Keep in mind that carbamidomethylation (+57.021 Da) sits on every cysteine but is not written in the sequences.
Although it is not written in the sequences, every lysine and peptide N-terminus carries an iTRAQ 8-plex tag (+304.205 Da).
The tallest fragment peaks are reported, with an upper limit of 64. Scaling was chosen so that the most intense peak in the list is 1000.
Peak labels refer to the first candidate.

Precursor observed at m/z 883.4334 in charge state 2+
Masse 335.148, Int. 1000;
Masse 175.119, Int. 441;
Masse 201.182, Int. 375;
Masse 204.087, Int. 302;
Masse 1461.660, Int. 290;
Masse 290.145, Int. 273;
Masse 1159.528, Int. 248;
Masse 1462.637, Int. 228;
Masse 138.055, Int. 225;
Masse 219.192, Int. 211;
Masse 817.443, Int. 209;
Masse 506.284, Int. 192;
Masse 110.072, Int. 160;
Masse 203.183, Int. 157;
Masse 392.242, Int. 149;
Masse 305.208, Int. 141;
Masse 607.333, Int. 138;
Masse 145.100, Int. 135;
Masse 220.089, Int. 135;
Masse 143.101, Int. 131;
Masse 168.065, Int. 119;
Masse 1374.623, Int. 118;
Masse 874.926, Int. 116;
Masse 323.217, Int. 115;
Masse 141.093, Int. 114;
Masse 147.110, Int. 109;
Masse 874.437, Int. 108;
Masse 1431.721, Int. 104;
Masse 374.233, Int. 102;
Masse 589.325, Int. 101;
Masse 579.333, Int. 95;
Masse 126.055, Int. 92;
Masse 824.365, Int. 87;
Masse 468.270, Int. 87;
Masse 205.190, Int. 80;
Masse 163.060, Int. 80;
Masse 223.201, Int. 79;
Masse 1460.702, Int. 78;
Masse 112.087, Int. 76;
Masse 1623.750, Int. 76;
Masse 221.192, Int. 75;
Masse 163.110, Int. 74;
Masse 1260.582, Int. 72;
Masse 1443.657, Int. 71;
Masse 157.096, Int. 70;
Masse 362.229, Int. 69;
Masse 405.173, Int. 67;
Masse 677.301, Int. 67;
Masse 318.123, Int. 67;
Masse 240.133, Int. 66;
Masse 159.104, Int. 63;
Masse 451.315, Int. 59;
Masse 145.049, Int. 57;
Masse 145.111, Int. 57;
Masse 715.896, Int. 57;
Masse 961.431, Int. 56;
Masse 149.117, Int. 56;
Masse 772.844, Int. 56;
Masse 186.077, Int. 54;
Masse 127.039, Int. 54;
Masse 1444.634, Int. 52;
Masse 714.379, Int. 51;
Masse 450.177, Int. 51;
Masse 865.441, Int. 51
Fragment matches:
175.119: y1
335.148: y2
450.177: y3
677.301: y5
824.365: y6
961.431: y7
1159.528: y9
1260.582: y10
1374.623: y11
392.242: b1
506.284: b2
607.333: b3
1431.721: b10
318.123: y2-17
589.325: b3-18
579.333: a3
874.437: precursor-18^2
874.926: precursor-17^2
110.072: Imm-H
112.087: Imm-R-17
Plausible peptides:
  SNTPTHFNIDCR (99%)
Monoisotopic mass: 1764.8520 Da
Precursor error: +0.1 ppm
Cleavages seen: 9 of 11
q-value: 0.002
Species: Penaeus vannamei
Neutral mass: 1764.852 Da

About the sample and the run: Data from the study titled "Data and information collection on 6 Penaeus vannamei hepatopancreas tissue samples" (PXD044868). Sample species: Penaeus vannamei. Sample details: material: hepatopancreas; treatment: white spot syndrome virus infection; time: 12 h post infection. The digestion used trypsin. Data were collected on Q Exactive HF.